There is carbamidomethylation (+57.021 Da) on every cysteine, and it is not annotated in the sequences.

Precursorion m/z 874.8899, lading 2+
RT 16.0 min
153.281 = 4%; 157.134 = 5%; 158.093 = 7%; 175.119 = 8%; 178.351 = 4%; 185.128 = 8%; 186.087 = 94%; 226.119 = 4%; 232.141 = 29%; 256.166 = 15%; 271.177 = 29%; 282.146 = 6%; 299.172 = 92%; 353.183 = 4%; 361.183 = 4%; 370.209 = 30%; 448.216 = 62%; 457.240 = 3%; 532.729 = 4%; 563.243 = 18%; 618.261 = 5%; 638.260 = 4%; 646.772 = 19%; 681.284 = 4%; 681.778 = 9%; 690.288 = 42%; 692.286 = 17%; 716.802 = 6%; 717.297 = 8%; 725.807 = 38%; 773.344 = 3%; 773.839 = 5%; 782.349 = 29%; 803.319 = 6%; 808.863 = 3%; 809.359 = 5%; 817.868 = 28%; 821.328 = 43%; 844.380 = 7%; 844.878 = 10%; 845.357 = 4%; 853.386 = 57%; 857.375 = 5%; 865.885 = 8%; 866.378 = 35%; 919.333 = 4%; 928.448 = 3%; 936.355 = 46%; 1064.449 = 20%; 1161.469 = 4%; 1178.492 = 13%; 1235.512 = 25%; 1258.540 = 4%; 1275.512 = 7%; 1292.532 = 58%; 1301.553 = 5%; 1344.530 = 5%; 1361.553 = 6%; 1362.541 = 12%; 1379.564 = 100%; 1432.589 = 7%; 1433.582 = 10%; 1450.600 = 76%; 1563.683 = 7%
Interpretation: [Carbamyl]-AALASGGNKDEEDSEGR (confidence 90%)
Mods: carbamylation on the N-terminus
Chemical formula: C67H109N23O32
Calculated monoisotopic mass: 1747.7609 Da
Explained intensity: 91%
Bond coverage: 16 of 16
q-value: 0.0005
Order taken from the database: none
Assigned peaks: 175.119 y1, 232.141 y2, 361.183 y3, 448.216 y4, 563.243 y5, 692.286 y6, 821.328 y7, 936.355 y8, 1064.449 y9, 532.729 y9^2, 1178.492 y10, 1235.512 y11, 618.261 y11^2, 1292.532 y12, 646.772 y12^2, 1379.564 y13, 690.288 y13^2, 1450.600 y14, 725.807 y14^2, 1563.683 y15, 782.349 y15^2, 817.868 y16^2, 186.087 b2, 299.172 b3, 370.209 b4, 457.240 b5, 928.448 b10, 1301.553 b13, 803.319 y7-18, 919.333 y8-17, 1161.469 y10-17, 1275.512 y12-17, 638.260 y12-17^2, 1361.553 y13-18, 1362.541 y13-17, 681.284 y13-18^2, 681.778 y13-17^2, 1432.589 y14-18, 1433.582 y14-17, 716.802 y14-18^2, 717.297 y14-17^2, 773.344 y15-18^2, 773.839 y15-17^2, 808.863 y16-18^2, 809.359 y16-17^2, 158.093 a2, 271.177 a3, 865.885 prec-18^2, 866.378 prec-17^2, 157.134 AL-28 internal, 185.128 AL internal, 256.166 ALA internal

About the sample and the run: Species: Arabidopsis thaliana. The proteins underwent trypsin digestion. These are HCD spectra acquired on Orbitrap Fusion Lumos.